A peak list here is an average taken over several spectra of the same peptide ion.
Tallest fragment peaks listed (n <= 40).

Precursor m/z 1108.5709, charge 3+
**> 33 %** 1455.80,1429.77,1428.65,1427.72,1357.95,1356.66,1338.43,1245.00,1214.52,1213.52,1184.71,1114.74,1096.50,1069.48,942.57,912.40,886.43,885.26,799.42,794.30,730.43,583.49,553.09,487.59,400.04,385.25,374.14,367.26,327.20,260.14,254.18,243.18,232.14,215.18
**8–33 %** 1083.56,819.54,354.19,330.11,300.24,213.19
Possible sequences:
1. C[Carbamidomethyl]VNLLERPTEGSVLVDGQELTTLSESEL[Label:13C(6)]TK (0.90)
Modifications: carbamidomethylation on C1 and a heavy SILAC label on L28; Molecular formula: C134[13C]6H237N37O53S; Source protein: Methionine import ATP-binding protein MetN (metN, P30750); Protein positions: 50-79; Taxon: Escherichia coli; Residues whose order the peaks leave open: C1-V2, L4-T9, E10-V13, L14-L20, S24-E25, S26-E27, L28-K30
Peak identities:
ion	m/z
y3	367.26
y5	583.49
y7	799.42
y8	912.40
y10	1114.74
b2	260.14
b3	374.14
b9	1083.56
b13	1455.80
a2	232.14
y12 or b12	1356.66

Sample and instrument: The sample was obtained from Escherichia coli. Dissociation method: HCD. Fragment m/z values are accurate only to about 0.5.